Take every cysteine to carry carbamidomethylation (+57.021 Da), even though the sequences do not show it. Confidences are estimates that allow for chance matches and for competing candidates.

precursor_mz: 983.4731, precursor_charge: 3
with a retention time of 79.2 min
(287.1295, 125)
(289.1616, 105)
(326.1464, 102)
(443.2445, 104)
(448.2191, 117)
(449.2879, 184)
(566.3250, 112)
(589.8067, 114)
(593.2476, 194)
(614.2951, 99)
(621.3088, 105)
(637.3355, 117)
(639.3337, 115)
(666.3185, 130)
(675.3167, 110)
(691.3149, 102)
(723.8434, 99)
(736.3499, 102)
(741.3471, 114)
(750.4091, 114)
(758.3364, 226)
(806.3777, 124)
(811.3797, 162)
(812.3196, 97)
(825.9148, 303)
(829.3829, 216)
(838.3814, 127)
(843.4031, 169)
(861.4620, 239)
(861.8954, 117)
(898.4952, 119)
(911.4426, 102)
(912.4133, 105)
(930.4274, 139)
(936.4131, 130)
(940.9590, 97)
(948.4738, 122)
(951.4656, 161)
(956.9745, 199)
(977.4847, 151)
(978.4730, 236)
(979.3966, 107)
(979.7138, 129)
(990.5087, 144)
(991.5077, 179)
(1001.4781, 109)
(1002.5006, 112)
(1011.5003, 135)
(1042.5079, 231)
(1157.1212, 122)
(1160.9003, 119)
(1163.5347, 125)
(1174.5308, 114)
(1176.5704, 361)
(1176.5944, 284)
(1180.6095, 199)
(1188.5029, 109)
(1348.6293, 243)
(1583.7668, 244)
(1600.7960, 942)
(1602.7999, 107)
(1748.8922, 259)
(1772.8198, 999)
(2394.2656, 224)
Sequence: EWGNGLTATGFDVPNNVWENADISLTK
Assignment confidence: 0.90
Runners-up: none found
Elemental formula: C131H194N34O44
Precursor error: -0.5 ppm
Bonds covered: 7 of 26
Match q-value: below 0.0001
Source protein: SusC-like TonB-dependent receptor (Fjoh_2431, A5FH56)
Position in protein: 511-537
Protein's organism: Flavobacterium johnsoniae
Precursor neutral mass: 2947.397 Da
Stretches of unproven order: E1-T7, G10-V13, P14-V17, N20-K27
Matched peaks: 326.1464: int(PNN); 758.3364: b7; 811.3797: b8-H2O; 829.3829: b8; 861.4620: y8; 912.4133: b9-H2O; 930.4274: b9; 977.4847: p-H2O^3+; 990.5087: y9; 991.5077: y9 isotope; 1001.4781: y18-NH3^2+; 1176.5944: y10; 1348.6293: b13; 1583.7668: y14-NH3; 1600.7960: y14; 1772.8198: b17

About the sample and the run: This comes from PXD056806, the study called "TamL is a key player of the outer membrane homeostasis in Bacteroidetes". Sample: Flavobacterium johnsoniae. Experimental condition: medium: CYE medium. Proteins were cut into peptides with trypsin. Acquisition instrument: timsTOF Pro.